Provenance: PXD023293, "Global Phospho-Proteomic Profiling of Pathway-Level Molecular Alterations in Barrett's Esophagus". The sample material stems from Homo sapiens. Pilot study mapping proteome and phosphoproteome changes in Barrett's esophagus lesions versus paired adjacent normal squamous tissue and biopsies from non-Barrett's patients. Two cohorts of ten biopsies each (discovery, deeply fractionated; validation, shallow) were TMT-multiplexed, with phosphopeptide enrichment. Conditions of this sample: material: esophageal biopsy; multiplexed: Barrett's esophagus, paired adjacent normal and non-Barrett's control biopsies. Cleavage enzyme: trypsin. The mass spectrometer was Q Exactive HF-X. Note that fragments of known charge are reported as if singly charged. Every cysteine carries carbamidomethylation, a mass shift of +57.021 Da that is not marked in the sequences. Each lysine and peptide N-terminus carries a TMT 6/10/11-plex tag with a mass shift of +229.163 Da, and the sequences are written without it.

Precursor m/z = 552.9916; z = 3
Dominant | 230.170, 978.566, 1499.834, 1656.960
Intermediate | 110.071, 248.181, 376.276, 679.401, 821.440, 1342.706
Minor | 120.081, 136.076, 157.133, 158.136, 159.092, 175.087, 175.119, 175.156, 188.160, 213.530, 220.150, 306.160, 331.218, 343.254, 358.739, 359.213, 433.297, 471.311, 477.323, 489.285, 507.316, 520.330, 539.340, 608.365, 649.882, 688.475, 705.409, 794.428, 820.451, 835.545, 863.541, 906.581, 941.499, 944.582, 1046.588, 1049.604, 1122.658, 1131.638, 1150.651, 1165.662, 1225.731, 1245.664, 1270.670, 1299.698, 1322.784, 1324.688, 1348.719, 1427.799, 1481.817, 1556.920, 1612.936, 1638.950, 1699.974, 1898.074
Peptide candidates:
1. EKFDATMK (high)
Mods: only the fixed ones | Chemical formula: C66[13C]12H128N13[15N]3O20S | Calculated mass: 1655.9525 Da | Mass error: +0.3 ppm | Explained intensity: 47% | Backbone bonds with an ion: 7 of 7 | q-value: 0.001 | From protein: Carnitine O-palmitoyltransferase 2, mitochondrial (CPT2, P23786) | Location: 432-439 | Neutral mass: 1655.953 Da
Ion assignments: imm F 120.081 | whole tag 230.170 | a1+ 331.218 | b2++ 358.739 | b1+ 359.213 | y1+ 376.276 | y2+ 507.316 | y3+ 608.365 | y7++ 649.882 | y4+ 679.401 | a2+ 688.475 | y5+ 794.428 | a3+ 835.545 | b3+ 863.541 | y6+ 941.499 | b4+ 978.566 | b5+ 1049.604 | a6+ 1122.658 | b6+ 1150.651 | prec+ 1656.960